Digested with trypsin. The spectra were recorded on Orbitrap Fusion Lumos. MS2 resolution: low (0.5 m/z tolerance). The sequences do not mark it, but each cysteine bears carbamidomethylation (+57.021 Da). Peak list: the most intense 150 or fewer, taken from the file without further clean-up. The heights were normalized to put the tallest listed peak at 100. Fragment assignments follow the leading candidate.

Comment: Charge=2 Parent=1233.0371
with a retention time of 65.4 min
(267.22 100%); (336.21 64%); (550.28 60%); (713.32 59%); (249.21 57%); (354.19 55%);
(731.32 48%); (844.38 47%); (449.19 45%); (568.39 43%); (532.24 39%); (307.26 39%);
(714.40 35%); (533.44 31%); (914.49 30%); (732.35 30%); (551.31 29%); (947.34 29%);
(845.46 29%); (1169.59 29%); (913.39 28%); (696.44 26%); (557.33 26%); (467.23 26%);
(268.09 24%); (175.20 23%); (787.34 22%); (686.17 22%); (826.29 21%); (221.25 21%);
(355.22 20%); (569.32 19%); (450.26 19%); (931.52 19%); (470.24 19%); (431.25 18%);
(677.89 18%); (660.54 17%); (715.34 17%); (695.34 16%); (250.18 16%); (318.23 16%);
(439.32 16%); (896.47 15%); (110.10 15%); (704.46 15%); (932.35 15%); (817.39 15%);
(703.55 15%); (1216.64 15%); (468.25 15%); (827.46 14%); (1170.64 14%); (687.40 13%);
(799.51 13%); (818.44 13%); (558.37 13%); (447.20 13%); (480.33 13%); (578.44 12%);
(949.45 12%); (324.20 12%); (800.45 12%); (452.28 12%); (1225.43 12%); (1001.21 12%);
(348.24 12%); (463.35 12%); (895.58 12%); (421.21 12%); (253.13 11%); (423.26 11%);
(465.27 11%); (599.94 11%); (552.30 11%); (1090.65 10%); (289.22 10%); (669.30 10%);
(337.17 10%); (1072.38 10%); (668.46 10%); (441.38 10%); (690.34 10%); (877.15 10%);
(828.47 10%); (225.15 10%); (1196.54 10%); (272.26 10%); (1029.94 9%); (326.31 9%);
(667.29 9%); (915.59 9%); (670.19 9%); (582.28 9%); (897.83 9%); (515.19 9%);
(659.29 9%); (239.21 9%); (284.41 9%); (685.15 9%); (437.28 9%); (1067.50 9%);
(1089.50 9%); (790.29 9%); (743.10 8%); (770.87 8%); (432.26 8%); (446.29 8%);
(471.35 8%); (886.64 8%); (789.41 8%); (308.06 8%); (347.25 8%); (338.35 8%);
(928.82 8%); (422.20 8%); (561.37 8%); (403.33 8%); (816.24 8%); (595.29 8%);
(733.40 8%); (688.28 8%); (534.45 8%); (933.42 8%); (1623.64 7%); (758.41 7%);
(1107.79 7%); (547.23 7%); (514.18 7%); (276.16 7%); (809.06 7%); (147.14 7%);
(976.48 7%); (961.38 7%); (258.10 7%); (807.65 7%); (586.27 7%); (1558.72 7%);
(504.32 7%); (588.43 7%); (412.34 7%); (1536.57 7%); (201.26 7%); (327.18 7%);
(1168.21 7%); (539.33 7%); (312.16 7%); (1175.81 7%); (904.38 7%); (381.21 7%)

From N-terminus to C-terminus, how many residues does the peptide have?
Residues: 20.

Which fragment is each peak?
147.14,y_1 +K
307.26,y_2 +C
470.24,y_3 +Y
557.33,y_4 +S
686.17,y_5 +E
787.34,y_6 +T
947.34,y_7 +C
949.45,y_15++
267.22,b_2 +EH
354.19,b_3 +S
467.23,b_4 +L
568.39,b_5 +T
731.32,b_6 +Y
844.38,b_7 +I
931.52,b_8 +S
289.22,y_2-H2O
452.28,y_3-H2O
539.33,y_4-H2O
669.30,y_5-NH3
249.21,b_2-H2O
336.21,b_3-H2O
449.19,b_4-H2O
550.28,b_5-H2O
713.32,b_6-H2O
913.39,b_8-H2O
239.21,a_2
326.31,a_3
439.32,a_4
110.10,imm(H)
450.26,b_4-H2O M+1
551.31,b_5-H2O M+1
569.32,b_5 M+1
714.40,b_6-H2O M+1
845.46,b_7 M+1

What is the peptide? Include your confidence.
EHSLTYISPLETM[Oxidation]CTESYCK
Match probability: 0.99

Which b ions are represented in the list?
b2, b3, b4, b5, b6, b7 and b8.

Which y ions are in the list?
y1, y2, y3, y4, y5, y6, y7 and y15.